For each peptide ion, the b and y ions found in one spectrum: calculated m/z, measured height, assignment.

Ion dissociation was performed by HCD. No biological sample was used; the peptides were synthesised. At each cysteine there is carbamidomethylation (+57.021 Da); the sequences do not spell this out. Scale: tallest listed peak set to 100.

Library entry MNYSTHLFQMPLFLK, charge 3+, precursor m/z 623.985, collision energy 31
147.113 29 [y1]
246.091 63 [b2]
260.197 34 [y2]
309.205 14 [y5++]
367.650 5 [b6++]
374.725 1 [y6++]
407.265 31 [y3]
409.154 5 [b3]
424.192 1 [b7++]
497.726 3 [b8++]
520.349 9 [y4]
561.755 8 [b9++]
617.402 100 [y5]
637.360 33 [y10++]
675.802 1 [b11++]
687.884 17 [y11++]
731.400 40 [y12++]
734.293 7 [b6]
748.443 39 [y6]
812.931 77 [y13++]
847.377 7 [b7]
869.953 88 [y14++]
876.501 27 [y7]
994.445 6 [b8]
1023.570 62 [y8]
1122.504 18 [b9]
1136.654 33 [y9]
1253.544 4 [b10]
1273.713 6 [y10]
1374.760 3 [y11]
1461.792 3 [y12]

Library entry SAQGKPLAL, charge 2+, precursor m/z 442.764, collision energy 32
132.102 81 [y1]
159.076 74 [b2]
203.139 43 [y2]
287.135 9 [b3]
316.223 4 [y3]
344.156 7 [b4]
363.729 7 [y7++]
413.276 100 [y4]
472.251 4 [b5]
541.371 12 [y5]
569.304 4 [b6]
598.392 67 [y6]
682.388 11 [b7]
726.451 18 [y7]
753.425 13 [b8]
797.488 2 [y8]

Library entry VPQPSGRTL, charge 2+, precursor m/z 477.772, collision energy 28
197.128 8 [b2]
267.156 1 [y5++]
315.682 4 [y6++]
325.187 8 [b3]
379.711 2 [y7++]
428.238 57 [y8++]
446.272 2 [y4]
533.304 5 [y5]
630.357 100 [y6]
758.416 18 [y7]
855.468 5 [y8]

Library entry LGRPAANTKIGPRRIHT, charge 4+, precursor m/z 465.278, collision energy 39
120.066 30 [y1]
129.066 5 [y2++]
164.111 4 [b3++]
171.113 12 [b2]
248.156 22 [b5++]
257.124 20 [y2]
283.674 8 [b6++]
327.214 59 [b3]
340.696 5 [b7++]
370.208 3 [y3]
393.575 2 [y10+++]
418.746 25 [y7++]
424.267 9 [b4]
455.267 10 [b9++]
475.288 87 [y8++]
495.304 75 [b5]
496.967 10 [b14+++]
511.299 14 [y14+++]
526.310 7 [y4]
534.662 4 [b15+++]
539.336 100 [y9++]
563.332 14 [y15+++]
566.341 71 [b6]
582.340 92 [y16+++]
589.859 68 [y10++]
646.881 35 [y11++]
680.384 43 [b7]
682.411 24 [y5]
717.918 17 [y13++]
744.947 4 [b14++]
766.444 31 [y14++]
781.432 7 [b8]
909.526 4 [b9]

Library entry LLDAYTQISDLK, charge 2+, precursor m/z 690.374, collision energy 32
147.113 17 [y1]
227.175 59 [b2]
260.197 28 [y2]
342.202 60 [b3]
375.224 12 [y3]
413.239 12 [b4]
462.256 36 [y4]
575.340 24 [y5]
577.290 3 [y10++]
703.398 14 [y6]
804.446 60 [y7]
967.509 47 [y8]
1038.547 31 [y9]
1153.573 100 [y10]
1266.658 9 [y11]

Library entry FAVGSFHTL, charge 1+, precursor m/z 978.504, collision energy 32
219.113 21 [b2]
233.150 9 [y2]
318.181 8 [b3]
370.208 100 [y3]
375.203 8 [b4]
462.235 11 [b5]
517.277 16 [y4]
604.309 12 [y5]
609.303 9 [b6]
661.330 35 [y6]
746.362 75 [b7]
760.399 27 [y7]
831.436 10 [y8]
847.410 54 [b8]

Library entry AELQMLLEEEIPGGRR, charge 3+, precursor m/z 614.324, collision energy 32
175.119 9 [y1]
201.087 58 [b2]
271.662 8 [y5++]
314.171 9 [b3]
328.204 6 [y6++]
392.725 4 [y7++]
442.230 4 [b4]
457.246 12 [y8++]
521.767 18 [y9++]
542.316 15 [y5]
573.270 2 [b5]
578.309 37 [y10++]
634.852 52 [y11++]
655.400 4 [y6]
700.372 100 [y12++]
764.401 59 [y13++]
784.442 3 [y7]
820.943 61 [y14++]
885.464 6 [y15++]
913.485 3 [y8]
1042.528 2 [y9]
1155.612 2 [y10]

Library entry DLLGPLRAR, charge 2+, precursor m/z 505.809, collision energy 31
175.119 16 [y1]
229.118 20 [b2]
246.156 3 [y2]
306.701 3 [y5++]
335.211 9 [y6++]
342.202 4 [b3]
383.235 5 [b7++]
391.753 15 [y7++]
399.224 3 [b4]
448.295 100 [y8++]
612.394 4 [y5]
669.415 10 [y6]
765.462 9 [b7]
782.500 3 [y7]
836.499 3 [b8]

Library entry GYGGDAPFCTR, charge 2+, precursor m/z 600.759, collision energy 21
175.119 3 [y1]
221.092 25 [b2]
276.167 4 [y2]
278.114 10 [b3]
335.135 6 [b4]
340.663 5 [y5++]
376.181 2 [y6++]
436.197 5 [y3]
450.162 14 [b5]
462.206 1 [y8++]
490.716 27 [y9++]
521.199 29 [b6]
572.248 7 [y10++]
583.266 9 [y4]
680.318 100 [y5]
751.356 27 [y6]
765.320 1 [b8]
866.383 11 [y7]
923.404 11 [y8]
925.351 2 [b9]
980.425 45 [y9]